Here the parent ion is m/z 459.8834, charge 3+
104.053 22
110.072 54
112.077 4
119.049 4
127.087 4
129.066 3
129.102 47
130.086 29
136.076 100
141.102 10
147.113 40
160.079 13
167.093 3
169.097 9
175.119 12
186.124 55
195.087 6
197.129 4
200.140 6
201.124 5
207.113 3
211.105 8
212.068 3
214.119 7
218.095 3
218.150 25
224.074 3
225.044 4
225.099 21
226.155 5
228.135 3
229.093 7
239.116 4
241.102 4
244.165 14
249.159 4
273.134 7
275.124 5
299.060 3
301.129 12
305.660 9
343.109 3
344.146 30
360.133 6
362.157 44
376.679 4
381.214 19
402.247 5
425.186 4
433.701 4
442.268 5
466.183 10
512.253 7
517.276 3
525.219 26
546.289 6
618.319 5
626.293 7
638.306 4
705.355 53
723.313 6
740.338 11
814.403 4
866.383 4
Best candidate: SHHYLNNMYAK
Probability: 99%
Next best: none
Mods: none
Elemental formula: C61H88N18O17S
Calculated monoisotopic mass: 1376.6296 Da
Share of listed intensity explained: 65%
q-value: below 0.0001
Peak labels: immonium M at 104.053; immonium H at 110.072; y1-H2O at 129.102; y1-NH3 at 130.086; immonium Y at 136.076; y1 at 147.113; y2-H2O at 200.140; y2-NH3 at 201.124; y2 at 218.150; b2 at 225.099; internal LN at 228.135; internal NN at 229.093; internal HY-CO at 273.134; internal HH at 275.124; internal HY at 301.129; b3-H2O at 344.146; internal NNM at 360.133; b3 at 362.157; b6++ at 376.679; y3 at 381.214; b7-NH3++ at 425.186; b7++ at 433.701; y4 at 512.253; b4 at 525.219; y5 at 626.293; b5 at 638.306; y6-NH3 at 723.313; y6 at 740.338; b7 at 866.383

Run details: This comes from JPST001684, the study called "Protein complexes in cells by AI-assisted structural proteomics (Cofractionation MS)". This sample is of Bacillus subtilis subsp. subtilis str. 168 origin. Conditions of this sample: strain: 168. Cleavage enzyme: trypsin. Analysis was carried out on Q Exactive.